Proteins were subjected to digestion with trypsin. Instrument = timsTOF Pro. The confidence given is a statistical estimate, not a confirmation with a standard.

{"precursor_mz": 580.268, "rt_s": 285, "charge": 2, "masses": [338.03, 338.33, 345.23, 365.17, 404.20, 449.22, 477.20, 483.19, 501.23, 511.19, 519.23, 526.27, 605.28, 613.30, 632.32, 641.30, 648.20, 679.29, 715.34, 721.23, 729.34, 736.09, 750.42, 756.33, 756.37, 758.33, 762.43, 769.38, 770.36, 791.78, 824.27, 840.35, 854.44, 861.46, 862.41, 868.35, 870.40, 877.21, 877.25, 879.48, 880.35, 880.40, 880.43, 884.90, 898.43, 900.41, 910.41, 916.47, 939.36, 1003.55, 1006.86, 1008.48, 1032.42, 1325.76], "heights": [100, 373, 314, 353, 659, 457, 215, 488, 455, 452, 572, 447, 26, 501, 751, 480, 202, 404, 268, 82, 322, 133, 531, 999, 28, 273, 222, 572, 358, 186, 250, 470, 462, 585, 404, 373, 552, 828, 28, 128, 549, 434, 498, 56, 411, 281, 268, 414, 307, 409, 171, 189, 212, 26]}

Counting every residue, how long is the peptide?
Residue count: 10.

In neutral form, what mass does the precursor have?
That works out to 1158.521 Da: (m/z − 1.00728) × 2.

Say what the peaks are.
y5: 519.23
y6 +I: 632.32
y7 +H: 769.38
y8++ +Q: 449.22
b5: 641.30
b6 +D: 756.33
y5-H2O: 501.23
y8-NH3: 880.43
b4-NH3: 511.19
b7-NH3: 868.35
a5: 613.30
internal FQHI: 526.27

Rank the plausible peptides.
DFQHIDEAGK
Confidence in the match: 0.99